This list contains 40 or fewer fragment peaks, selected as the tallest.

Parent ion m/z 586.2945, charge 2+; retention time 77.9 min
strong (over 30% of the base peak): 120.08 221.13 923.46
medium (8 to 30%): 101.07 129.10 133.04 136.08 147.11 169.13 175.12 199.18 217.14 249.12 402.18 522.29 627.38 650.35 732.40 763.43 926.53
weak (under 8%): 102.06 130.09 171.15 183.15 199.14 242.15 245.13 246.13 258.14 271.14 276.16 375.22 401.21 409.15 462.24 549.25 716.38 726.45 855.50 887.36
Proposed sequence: TFC(cam)LQFVEK (prob. 99%)
Elemental formula: C54H82N12O15S
Calculated mass: 1170.5743 Da
Matched intensity: 68%
Bond coverage: 7 of 8
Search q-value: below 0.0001
Precursor neutral mass: 1170.574 Da
Marked peaks:
101.07: immonium Q
102.06: immonium E
120.08: immonium F
129.10: y1-H2O
130.09: y1-NH3
133.04: immonium C(cam)
147.11: y1
221.13: a2
242.15: int LQ
249.12: b2
258.14: y2-H2O
276.16: y2
375.22: y3
402.18: int C(cam)LQ
409.15: b3
462.24: y7++
522.29: y4
549.25: int FC(cam)LQ
650.35: y5
763.43: y6
923.46: y7

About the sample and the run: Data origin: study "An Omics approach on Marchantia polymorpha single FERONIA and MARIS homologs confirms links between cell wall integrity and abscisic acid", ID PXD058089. The biological material was derived from Marchantia polymorpha. Sample details: run type: fraction series; material: thallus with rhizoids; pooled conditions: Tak-1, Tak-2, Mpfer-1, Mpmri-1; extract: strong cation exchange fractionation; fraction: SCX fraction 8. Digestion protease: trypsin. The fragmentation method was HCD, and the measurements were made on Q Exactive Plus.